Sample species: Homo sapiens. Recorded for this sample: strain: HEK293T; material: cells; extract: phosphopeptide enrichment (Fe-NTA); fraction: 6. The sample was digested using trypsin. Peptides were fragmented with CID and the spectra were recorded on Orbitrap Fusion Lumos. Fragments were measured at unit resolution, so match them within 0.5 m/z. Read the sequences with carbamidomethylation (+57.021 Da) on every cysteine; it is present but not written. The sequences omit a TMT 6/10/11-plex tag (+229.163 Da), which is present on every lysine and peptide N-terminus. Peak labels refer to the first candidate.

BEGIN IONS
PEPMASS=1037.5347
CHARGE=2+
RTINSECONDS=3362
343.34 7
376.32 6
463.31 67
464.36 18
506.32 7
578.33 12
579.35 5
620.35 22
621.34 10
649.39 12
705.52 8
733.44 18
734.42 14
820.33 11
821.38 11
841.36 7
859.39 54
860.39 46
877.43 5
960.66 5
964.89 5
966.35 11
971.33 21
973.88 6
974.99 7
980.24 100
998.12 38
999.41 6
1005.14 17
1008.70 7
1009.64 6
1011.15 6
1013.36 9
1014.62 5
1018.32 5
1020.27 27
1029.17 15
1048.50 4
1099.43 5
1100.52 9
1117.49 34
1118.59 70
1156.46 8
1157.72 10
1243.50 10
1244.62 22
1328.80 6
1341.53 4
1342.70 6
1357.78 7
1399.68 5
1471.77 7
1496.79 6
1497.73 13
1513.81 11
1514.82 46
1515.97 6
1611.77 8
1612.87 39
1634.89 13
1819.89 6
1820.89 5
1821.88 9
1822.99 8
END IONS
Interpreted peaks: b1 (343.34), y1 (376.32), y2 (463.31), y2 M+1 (464.36), b2 (506.32), y3 (578.33), y3 M+1 (579.35), b3 (620.35), b3 M+1 (621.34), y4 (649.39), a4 (705.52), b4 (733.44), b5 (820.33), y6 or b6-H2O (859.39), b6 (877.43), b8 (1048.50), b9-H3PO4 (1117.49), y10-H3PO4 (1156.46), y11-H3PO4 (1243.50), y11 (1341.53), b12 (1496.79), b13-H3PO4 (1513.81), b13 (1611.77)
Best hit: IYNISGNGS(ph)PLADSK (confidence 0.99)
Chemical formula: C82[13C]8H147N20[15N]2O31P
Calculated mass: 2073.0549 Da
Error: -0.0 ppm
Intensity explained: 34%
Cleavages seen: 11 of 14
Taxon: Homo sapiens
Stretches of unproven order: N7-G8, S9-L11